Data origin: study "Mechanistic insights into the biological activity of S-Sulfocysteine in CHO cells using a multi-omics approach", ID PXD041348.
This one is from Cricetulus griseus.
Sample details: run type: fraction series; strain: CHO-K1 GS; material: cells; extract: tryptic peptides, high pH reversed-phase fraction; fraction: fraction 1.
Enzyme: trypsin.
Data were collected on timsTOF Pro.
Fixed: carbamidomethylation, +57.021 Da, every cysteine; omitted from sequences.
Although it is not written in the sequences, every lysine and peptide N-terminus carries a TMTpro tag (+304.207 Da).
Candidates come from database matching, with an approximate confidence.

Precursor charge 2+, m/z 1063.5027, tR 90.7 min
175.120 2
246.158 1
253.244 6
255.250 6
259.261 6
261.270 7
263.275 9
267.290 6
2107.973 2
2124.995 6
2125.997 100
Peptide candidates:
1) CEDLSVNQDLADTDAR [possible, 60%]
Observed mass: 2124.991 Da
Annotated peaks: y(1) = 175.120; y(2) = 246.158; p = 2125.997